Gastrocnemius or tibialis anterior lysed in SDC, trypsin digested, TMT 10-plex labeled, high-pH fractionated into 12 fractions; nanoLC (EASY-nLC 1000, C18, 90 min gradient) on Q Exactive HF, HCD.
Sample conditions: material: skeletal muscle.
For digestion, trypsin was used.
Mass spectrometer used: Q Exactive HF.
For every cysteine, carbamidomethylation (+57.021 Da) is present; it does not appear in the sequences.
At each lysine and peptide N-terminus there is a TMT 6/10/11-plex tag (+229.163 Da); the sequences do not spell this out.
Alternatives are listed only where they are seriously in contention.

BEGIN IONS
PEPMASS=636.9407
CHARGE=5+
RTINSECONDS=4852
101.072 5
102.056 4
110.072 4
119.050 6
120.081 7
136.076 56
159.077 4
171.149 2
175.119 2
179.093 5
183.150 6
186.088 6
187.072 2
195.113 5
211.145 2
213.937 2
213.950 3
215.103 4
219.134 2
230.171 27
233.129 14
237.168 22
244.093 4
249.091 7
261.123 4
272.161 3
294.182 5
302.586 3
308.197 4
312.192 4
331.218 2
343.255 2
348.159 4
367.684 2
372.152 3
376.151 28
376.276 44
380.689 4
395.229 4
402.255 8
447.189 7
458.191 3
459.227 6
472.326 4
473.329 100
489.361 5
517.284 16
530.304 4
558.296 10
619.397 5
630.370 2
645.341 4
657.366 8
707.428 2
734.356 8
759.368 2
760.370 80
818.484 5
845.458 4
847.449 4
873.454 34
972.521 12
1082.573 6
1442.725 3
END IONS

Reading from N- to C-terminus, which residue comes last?
That is lysine (K).

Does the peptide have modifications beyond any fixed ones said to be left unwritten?
Yes, record oxidation on M16.

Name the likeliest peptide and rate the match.
TADQDLVVDAGQPLTM(ox)VVPYDAYPK
Conf.: firm

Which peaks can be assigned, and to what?
376.276 y1, 473.329 y2, 237.168 y2²⁺, 707.428 y4, 1082.573 y7, 331.218 b1, 402.255 b2, 517.284 b3, 645.341 b4, 760.370 b5, 873.454 b6, 972.521 b7, 1442.725 b12, 845.458 a6, 159.077 internal AD-CO, 183.150 internal PL-CO, 186.088 internal GQ, 187.072 internal AD, 211.145 internal PL, 215.103 internal VD, 233.129 internal PY-CO, 244.093 internal DQ, 249.091 internal TM(ox), 261.123 internal PY, 294.182 internal PLT-H2O, 312.192 internal PLT, 348.159 internal TM(ox)V, 372.152 internal DAGQ, 376.151 internal PYD, 447.189 internal PYDA, 459.227 internal PLTM(ox), 558.296 internal PLTM(ox)V, 657.366 internal PLTM(ox)VV, 101.072 Imm-Q, 136.076 Imm-Y, 230.171 tag ion

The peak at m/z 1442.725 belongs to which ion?
m/z 1442.725 is b12: the first 12 residues (TADQDLVVDAGQ), charge 1+.

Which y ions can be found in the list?
y1, y2, y4 and y7.